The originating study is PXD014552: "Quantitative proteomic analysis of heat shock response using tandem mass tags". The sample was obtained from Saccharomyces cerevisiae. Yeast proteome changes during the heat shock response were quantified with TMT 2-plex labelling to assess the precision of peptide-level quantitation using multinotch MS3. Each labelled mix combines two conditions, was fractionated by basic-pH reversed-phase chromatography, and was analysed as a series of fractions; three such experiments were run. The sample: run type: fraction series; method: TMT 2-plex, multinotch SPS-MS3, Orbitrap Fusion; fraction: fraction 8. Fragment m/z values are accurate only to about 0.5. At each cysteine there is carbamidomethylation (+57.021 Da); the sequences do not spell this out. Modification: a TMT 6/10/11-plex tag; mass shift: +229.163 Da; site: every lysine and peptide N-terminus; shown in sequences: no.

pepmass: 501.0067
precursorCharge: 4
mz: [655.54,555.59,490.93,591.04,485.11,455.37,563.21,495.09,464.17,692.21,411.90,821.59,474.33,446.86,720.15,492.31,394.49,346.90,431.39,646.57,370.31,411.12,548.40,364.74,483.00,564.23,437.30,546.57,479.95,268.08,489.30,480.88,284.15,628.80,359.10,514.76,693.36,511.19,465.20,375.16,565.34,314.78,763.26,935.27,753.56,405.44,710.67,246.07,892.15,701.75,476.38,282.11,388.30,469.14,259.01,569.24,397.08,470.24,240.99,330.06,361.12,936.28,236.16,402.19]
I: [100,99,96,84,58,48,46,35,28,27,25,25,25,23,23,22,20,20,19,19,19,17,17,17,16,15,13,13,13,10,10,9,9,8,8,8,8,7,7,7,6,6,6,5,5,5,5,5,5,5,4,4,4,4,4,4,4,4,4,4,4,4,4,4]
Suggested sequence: SM(+15.99)VEEAEASGRIHPSR (prob. 0.99)
Explained intensity: 57%
From protein: Cystathionine beta-synthase (CYS4, P32582)
Precursor neutral mass: 1999.998 Da
Order not shown by the fragments: S1-M2, G10-I12, P14-R16
Annotated peaks:
m/z 359.10: y3+
m/z 394.49: y11+++
m/z 411.90: y7++
m/z 437.30: y12+++
m/z 455.37: y8++
m/z 464.17: b2+
m/z 465.20: b2+ isotope
m/z 490.93: y9++
m/z 548.40: b13+++
m/z 555.59: y10++
m/z 563.21: b3+
m/z 564.23: b3+ isotope
m/z 591.04: y11++
m/z 655.54: y12++
m/z 692.21: b4+
m/z 693.36: b4+ isotope
m/z 720.15: y13++
m/z 753.56: b12++